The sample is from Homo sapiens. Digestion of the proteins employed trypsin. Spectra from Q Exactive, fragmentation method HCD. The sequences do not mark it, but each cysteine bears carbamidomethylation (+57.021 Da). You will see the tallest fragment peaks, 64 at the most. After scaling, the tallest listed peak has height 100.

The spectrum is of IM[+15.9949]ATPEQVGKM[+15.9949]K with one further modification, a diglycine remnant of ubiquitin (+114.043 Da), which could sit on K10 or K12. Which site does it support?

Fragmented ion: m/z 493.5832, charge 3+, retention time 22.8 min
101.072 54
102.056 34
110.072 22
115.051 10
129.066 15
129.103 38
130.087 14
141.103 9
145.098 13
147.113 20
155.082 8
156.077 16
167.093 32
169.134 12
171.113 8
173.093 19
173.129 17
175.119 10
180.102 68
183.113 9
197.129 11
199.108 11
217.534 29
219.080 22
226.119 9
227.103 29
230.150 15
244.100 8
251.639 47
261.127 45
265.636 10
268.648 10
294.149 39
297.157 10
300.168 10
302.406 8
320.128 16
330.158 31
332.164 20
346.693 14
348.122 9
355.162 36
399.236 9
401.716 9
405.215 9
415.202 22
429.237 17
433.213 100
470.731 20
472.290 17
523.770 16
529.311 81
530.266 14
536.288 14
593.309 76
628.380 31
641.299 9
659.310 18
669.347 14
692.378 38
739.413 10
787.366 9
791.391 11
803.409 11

ion(s): y1 at 147.113 and y2 at 294.149 | fits: K10 | does not fit: K12. The modified site is K10, giving IM[+15.9949]ATPEQVGK[+114.0429]M[+15.9949]K.

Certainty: 0.99
Ions assigned:
147.113  y1
294.149  y2
536.288  y3
268.648  y3(2+)
593.309  y4
297.157  y4(2+)
692.378  y5
346.693  y5(2+)
523.770  y8(2+)
261.127  b2
332.164  b3
433.213  b4
530.266  b5
659.310  b6
787.366  b7
129.103  y1-H2O
130.087  y1-NH3
230.150  y2-CH4SO
472.290  y3-CH4SO
529.311  y4-CH4SO
628.380  y5-CH4SO
803.409  y6-NH3
197.129  b2-CH4SO
415.202  b4-H2O
641.299  b6-H2O
405.215  a4
320.128  int(M[+15.9949]AT)
355.162  int(PEQ)
399.236  int(VGK[+114.0429])
101.072  Q immonium
102.056  E immonium